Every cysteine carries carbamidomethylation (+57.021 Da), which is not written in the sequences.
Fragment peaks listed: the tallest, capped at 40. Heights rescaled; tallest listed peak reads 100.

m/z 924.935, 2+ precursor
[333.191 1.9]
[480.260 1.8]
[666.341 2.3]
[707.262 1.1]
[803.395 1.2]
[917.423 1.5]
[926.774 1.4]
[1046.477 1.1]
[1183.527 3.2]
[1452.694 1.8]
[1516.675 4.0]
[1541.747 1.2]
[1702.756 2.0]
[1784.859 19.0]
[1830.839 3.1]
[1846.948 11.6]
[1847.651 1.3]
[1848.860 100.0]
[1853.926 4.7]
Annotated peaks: 333.191 is y2; 480.260 is y3; 666.341 is y4; 803.395 is y5; 1541.747 is y11; 1046.477 is b9; 1183.527 is b10; 1516.675 is b12; 1702.756 is b13; 1848.860 is prec
Top hit: GYSM(ox)NHQVIHWFWK (90%)
Modifications: oxidation on M4 | Chemical formula: C88H117N23O20S | Calculated mass: 1847.8566 Da | Cleavages seen: 6 of 13 | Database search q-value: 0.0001 | Protein match: E3 ubiquitin-protein ligase NEDD4 (Nedd4, P46935) | Protein positions: 784-797 | Species: Mus musculus | Peptide ends: one end was not made by the enzyme | Order not shown by the fragments: G1-S3, M4-I9

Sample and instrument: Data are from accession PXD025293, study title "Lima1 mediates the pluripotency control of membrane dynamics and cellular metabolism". Biological source: Mus musculus. Conditions of this sample: treatment: proximity-dependent biotinylation of Lima1 interactors; extract: anti-biotin antibody enrichment of biotinylated peptides. Protease for the digest: trypsin. The mass spectrometer used for acquisition was timsTOF Pro. Fragment m/z values are singly charged equivalents where a charge could be assigned, and as recorded otherwise.